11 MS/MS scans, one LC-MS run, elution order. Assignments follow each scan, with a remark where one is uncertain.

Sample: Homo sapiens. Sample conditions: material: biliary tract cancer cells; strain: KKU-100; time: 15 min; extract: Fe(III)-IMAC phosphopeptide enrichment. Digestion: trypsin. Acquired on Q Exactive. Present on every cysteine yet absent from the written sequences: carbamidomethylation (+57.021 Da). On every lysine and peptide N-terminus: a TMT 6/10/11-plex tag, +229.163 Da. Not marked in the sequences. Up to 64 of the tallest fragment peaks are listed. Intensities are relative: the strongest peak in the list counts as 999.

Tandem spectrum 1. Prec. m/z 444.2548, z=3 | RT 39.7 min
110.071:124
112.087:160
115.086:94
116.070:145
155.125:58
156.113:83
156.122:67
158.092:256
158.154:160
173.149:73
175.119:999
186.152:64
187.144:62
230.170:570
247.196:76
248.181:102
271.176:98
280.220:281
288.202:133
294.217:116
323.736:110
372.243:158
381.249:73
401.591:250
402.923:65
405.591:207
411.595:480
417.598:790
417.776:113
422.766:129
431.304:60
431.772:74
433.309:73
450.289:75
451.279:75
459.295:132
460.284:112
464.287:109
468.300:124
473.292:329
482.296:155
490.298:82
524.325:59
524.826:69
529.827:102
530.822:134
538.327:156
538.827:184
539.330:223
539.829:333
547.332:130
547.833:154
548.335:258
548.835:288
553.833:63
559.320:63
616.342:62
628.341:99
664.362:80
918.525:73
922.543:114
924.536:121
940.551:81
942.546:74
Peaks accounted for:
175.119 → y1
288.202 → y2
490.298 → y4
294.217 → b1(2+)
158.092 → y1-17
271.176 → y2-17
559.320 → y5-98
372.243 → b3-98(2+)
422.766 → b4-98(2+)
473.292 → b5-98(2+)
529.827 → b6-98(2+)
411.595 → prec-98(3+)
112.087 → imm. R-17
230.170 → cleaved tag
Matches: {"KSS(ph)TTLR": "high, 85%", "KS(ph)STTLR": "very low, 5%"}
The site of the modification is ambiguous.

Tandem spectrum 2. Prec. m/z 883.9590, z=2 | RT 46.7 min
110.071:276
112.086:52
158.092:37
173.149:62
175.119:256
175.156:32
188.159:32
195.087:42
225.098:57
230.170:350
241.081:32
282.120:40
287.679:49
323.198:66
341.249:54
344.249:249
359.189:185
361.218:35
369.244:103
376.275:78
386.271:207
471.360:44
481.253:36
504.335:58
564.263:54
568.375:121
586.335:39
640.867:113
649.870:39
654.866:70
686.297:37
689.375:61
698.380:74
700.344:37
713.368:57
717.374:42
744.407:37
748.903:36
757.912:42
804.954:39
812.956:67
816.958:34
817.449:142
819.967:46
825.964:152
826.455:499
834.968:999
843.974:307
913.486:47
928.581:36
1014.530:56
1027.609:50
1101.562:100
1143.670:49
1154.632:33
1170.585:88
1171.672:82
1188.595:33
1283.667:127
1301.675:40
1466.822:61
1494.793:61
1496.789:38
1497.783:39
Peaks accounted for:
175.119 → y1
361.218 → y3
713.368 → y7
826.455 → y8
913.486 → y9
1014.530 → y10
1101.562 → y11
386.271 → b1
158.092 → y1-17
481.253 → y4-17
1170.585 → y12-98
1283.667 → y13-98
568.375 → b3-98
1027.609 → b8-98
1171.672 → b10-98
586.335 → b10-98(2+)
654.866 → b11-98(2+)
698.380 → b12-98(2+)
471.360 → a2
834.968 → prec-98(2+)
195.087 → GH internal
225.098 → HS internal
282.120 → SGH internal
359.189 → SLAS internal
110.071 → imm. H
112.086 → imm. R-17
230.170 → cleaved tag
Matches: {"RLS(ph)STSLASGHSVR": "high, 95%"}

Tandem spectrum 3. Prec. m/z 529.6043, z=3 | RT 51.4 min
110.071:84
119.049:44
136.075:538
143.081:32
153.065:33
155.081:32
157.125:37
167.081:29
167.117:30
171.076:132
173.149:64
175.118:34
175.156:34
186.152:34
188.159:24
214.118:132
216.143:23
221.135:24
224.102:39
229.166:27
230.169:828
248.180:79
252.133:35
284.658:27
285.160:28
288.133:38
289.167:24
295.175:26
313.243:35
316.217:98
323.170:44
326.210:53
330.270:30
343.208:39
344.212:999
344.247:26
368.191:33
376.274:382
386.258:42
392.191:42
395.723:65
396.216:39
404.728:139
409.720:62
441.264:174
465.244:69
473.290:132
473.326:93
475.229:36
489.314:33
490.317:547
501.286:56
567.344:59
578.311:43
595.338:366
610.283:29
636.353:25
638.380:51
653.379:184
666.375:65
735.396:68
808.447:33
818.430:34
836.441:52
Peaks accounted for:
376.274 → y1
490.317 → y2
653.379 → y3
344.212 → b1
441.264 → b2
595.338 → b4
666.375 → b5
473.290 → y2-17
636.353 → y3-17
578.311 → b4-17
735.396 → b6-98
836.441 → b7-98
316.217 → a1
567.344 → a4
638.380 → a5
155.081 → PG internal
252.133 → PPG internal
323.170 → PPGA internal
136.075 → imm. Y
230.169 → cleaved tag
Matches: {"NPPGAS(ph)TYNK": "high, 90%", "NPPGAST(ph)YNK": "very low, 5%"}
The site of the modification is ambiguous.

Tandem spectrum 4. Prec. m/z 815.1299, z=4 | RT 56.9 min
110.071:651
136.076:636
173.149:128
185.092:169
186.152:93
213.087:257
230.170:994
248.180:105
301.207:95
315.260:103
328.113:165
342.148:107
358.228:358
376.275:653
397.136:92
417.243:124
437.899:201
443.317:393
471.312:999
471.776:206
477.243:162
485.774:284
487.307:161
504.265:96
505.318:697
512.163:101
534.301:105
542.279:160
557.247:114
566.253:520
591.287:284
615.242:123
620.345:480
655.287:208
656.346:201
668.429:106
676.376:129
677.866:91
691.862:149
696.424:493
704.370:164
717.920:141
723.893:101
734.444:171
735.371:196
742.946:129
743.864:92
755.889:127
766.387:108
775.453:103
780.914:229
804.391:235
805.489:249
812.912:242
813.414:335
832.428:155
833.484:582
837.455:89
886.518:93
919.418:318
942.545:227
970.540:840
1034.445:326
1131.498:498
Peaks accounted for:
376.275 → y1
505.318 → y2
620.345 → y3
735.371 → y4
615.242 → y8(2+)
301.207 → b1
358.228 → b2
471.312 → b3
696.424 → b5
833.484 → b6
417.243 → b6(2+)
970.540 → b7
485.774 → b7(2+)
534.301 → b8(2+)
656.346 → b10(2+)
437.899 → b10(3+)
691.862 → b11(2+)
755.889 → b12(2+)
504.265 → b12(3+)
812.912 → b13(2+)
542.279 → b13(3+)
487.307 → y2-18
804.391 → y5-98
919.418 → y6-98
1034.445 → y7-98
1131.498 → y8-98
566.253 → y8-98(2+)
443.317 → a3
668.429 → a5
805.489 → a6
942.545 → a7
185.092 → PD-28 internal
213.087 → PD internal
328.113 → PDD internal
342.148 → PPM(ox) internal
655.287 → PPM(ox)AQN internal
110.071 → imm. H
136.076 → imm. Y
230.170 → cleaved tag
813.414 → b13(2+) 13C
Matches: {"AGIPQHHPPM(ox)AQNLQYPDDS(ph)DDEK": "very high, 99%"}

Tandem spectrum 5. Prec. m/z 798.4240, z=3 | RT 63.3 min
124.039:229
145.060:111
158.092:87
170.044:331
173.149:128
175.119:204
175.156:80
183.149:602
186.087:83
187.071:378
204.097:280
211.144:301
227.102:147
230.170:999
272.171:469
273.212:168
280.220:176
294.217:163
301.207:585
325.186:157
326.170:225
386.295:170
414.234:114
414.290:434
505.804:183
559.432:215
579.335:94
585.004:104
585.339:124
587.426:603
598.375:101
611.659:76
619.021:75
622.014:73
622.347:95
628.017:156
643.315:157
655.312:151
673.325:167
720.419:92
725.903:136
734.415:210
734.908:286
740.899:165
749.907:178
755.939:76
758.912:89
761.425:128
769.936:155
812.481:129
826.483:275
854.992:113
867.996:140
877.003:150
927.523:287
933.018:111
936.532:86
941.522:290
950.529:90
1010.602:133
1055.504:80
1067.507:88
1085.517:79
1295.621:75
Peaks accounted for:
204.097 → y2
414.234 → y4
587.426 → b1
294.217 → b1(2+)
186.087 → y2-18
187.071 → y2-17
1010.602 → b5-98
505.804 → b5-98(2+)
734.415 → b9-98(2+)
769.936 → b10-98(2+)
826.483 → b11-98(2+)
877.003 → b12-98(2+)
941.522 → b13-98(2+)
559.432 → a1
325.186 → PLN internal
230.170 → cleaved tag
Matches: {"KPENT(ph)TRAEALTEPLNA": "high, 95%"}

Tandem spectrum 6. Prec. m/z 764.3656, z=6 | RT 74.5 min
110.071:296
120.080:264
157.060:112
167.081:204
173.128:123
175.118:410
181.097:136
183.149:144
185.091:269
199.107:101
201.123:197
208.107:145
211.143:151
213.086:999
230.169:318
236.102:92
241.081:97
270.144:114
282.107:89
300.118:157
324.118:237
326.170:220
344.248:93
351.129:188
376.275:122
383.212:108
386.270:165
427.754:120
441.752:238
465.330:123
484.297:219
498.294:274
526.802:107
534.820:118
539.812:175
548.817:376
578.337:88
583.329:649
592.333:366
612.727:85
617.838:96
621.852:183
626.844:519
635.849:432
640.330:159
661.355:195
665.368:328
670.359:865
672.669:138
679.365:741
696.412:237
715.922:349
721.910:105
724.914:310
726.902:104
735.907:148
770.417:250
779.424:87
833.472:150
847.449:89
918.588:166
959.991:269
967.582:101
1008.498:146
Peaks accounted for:
175.118 → y1
383.212 → y3
583.329 → y5
696.412 → y6
833.472 → y7
724.914 → y10(2+)
959.991 → y14(2+)
640.330 → y14(3+)
386.270 → b1
441.752 → b6(2+)
498.294 → b7(2+)
548.817 → b8(2+)
592.333 → b9(2+)
635.849 → b10(2+)
679.365 → b11(2+)
735.907 → b12(2+)
779.424 → b13(2+)
539.812 → b8-18(2+)
626.844 → b10-18(2+)
670.359 → b11-18(2+)
726.902 → b12-18(2+)
770.417 → b13-18(2+)
167.081 → PS-18 internal
173.128 → SL-28 internal
185.091 → PS internal
201.123 → SL internal
213.086 → PD internal
282.107 → SPD-18 internal
300.118 → SPD internal
326.170 → PDI internal
110.071 → imm. H
120.080 → imm. F
230.169 → cleaved tag
Matches: {"RPPSQSLTSSSLSSPDIFDS(ph)PS(ph)PEEDKEEHISLAHR": "very low, 20%", "RPPSQSLTSSSLSS(ph)PDIFDSPS(ph)PEEDKEEHISLAHR": "very low, 15%", "RPPSQSLTSSSLSS(ph)PDIFDS(ph)PSPEEDKEEHISLAHR": "very low, 15%", "RPPSQSLTSSS(ph)LSSPDIFDSPS(ph)PEEDKEEHISLAHR": "very low, 5%"}
The site of the modification is ambiguous.

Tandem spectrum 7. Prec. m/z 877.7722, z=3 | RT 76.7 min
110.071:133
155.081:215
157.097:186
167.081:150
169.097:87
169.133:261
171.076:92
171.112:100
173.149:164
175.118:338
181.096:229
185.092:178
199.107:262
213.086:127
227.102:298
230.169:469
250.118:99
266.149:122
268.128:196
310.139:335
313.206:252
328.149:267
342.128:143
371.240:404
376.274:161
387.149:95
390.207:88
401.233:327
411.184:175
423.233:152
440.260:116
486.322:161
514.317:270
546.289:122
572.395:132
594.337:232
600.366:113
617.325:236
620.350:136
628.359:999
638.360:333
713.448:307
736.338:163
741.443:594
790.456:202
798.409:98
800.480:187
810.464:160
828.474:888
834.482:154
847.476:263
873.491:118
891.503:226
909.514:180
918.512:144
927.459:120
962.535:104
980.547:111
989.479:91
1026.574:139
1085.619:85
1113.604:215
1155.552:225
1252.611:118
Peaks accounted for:
175.118 → y1
371.240 → y3
736.338 → y6
989.479 → y9
401.233 → b2
514.317 → b3
628.359 → b4
741.443 → b5
828.474 → b6
1026.574 → b8
1113.604 → b9
440.260 → y4-98
638.360 → y6-98
834.482 → y8-98
891.503 → y9-98
962.535 → y10-98
810.464 → b6-18
486.322 → a3
600.366 → a4
713.448 → a5
800.480 → a6
155.081 → GP internal
157.097 → SP-28 internal
167.081 → SP-18 internal
171.112 → PT-28 internal
181.096 → PT-18 internal
185.092 → SP internal
199.107 → PT internal
227.102 → PE internal
310.139 → PET-18 internal
328.149 → PET internal
230.169 → cleaved tag
Matches: {"GNLNLSPTSPETMAGPVPTS(ph)PVR": "very high, 98%"}

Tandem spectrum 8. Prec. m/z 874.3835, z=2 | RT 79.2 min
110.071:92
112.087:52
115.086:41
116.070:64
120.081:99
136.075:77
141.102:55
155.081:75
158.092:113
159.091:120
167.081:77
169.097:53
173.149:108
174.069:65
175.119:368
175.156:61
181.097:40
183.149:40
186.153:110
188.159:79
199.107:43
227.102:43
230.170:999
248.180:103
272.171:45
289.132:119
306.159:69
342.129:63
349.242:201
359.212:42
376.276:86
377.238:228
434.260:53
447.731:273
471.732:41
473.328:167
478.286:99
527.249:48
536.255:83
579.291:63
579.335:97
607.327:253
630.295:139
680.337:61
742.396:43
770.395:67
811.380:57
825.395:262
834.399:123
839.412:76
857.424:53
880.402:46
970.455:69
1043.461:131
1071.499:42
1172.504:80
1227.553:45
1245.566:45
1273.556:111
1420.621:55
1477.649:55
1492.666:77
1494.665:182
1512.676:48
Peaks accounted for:
175.119 → y1
306.159 → y2
579.291 → y5
680.337 → y6
811.380 → y7
377.238 → b1
478.286 → b2
607.327 → b3
770.395 → b4
158.092 → y1-17
289.132 → y2-17
880.402 → y8-98
1043.461 → y9-98
1172.504 → y10-98
1273.556 → y11-98
839.412 → b5-98
970.455 → b6-98
1071.499 → b7-98
1245.566 → b9-98
349.242 → a1
579.335 → a3
742.396 → a4
825.395 → prec-98(2+)
112.087 → imm. R-17
120.081 → imm. F
136.075 → imm. Y
230.170 → cleaved tag
Matches: {"FTEYS(ph)MTSSVMR": "high, 95%"}

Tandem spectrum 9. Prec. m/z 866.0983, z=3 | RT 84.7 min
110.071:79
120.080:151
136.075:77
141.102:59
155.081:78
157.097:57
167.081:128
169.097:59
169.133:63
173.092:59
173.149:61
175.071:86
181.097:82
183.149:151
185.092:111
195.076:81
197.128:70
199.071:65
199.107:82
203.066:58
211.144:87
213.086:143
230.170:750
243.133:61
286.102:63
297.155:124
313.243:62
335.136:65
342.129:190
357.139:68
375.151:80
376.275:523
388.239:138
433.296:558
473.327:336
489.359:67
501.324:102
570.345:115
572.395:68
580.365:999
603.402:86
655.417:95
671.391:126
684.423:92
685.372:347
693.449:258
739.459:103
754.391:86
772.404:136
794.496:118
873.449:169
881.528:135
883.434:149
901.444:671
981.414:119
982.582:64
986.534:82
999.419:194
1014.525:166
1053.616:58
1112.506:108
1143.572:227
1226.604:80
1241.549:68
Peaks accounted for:
376.275 → y1
433.296 → y2
580.365 → y3
693.449 → y4
794.496 → y5
881.528 → y6
982.582 → y7
1053.616 → y8
388.239 → b2
501.324 → b3
999.419 → b7
1112.506 → b8
1241.549 → b9
570.345 → b4-98
685.372 → b5-98
772.404 → b6-98
901.444 → b7-98
981.414 → b7-18
1014.525 → b8-98
1143.572 → b9-98
473.327 → a3
155.081 → AT-18 internal
173.092 → AT internal
175.071 → DS-28 internal
203.066 → DS internal
243.133 → EI internal
120.080 → imm. F
230.170 → cleaved tag
Matches: {"GTLS(ph)DSEIETNSATSTIFGK": "high, 95%"}

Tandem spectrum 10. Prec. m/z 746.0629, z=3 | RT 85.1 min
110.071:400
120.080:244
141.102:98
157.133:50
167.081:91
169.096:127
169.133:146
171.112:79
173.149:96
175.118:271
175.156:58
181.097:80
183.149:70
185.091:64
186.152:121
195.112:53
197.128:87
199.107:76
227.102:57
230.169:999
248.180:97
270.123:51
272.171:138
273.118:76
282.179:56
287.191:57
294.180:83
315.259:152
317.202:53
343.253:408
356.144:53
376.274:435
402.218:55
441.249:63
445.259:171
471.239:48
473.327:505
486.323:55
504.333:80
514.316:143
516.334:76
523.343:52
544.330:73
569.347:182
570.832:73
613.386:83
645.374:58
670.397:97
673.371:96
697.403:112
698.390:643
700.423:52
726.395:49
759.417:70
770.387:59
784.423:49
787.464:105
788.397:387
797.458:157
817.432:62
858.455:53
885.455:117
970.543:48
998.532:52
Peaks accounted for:
376.274 → y1
473.327 → y2
317.202 → b1
445.259 → b2
544.330 → b3
673.371 → b4
788.397 → b5
885.455 → b6
998.532 → b7
613.386 → y4-98
700.423 → y5-98
570.832 → y9-98(2+)
770.387 → b5-18
516.334 → a3
645.374 → a4
970.543 → a7
294.180 → PPV internal
441.249 → PPVF internal
120.080 → imm. F
230.169 → cleaved tag
Matches: {"SQVEDPLPPVFSGT(ph)PK": "moderate, 80%", "SQVEDPLPPVFS(ph)GTPK": "very low, 20%"}
The site of the modification is ambiguous.

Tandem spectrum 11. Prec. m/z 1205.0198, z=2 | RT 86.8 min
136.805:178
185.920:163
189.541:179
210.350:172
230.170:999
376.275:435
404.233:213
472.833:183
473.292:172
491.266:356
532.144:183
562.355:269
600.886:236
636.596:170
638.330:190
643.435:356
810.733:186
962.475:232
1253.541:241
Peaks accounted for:
376.275 → y1
562.355 → y2
404.233 → b2
491.266 → b3
638.330 → b4
230.170 → cleaved tag
Matches: {"SSSFS(ph)SWDDSSDSYWK": "very low, 20%", "SSSFSSWDDSSDS(ph)YWK": "very low, 20%", "SSSFSS(ph)WDDSSDSYWK": "very low, 15%", "SSSFSSWDDS(ph)SDSYWK": "very low, 15%"}
The site of the modification is ambiguous.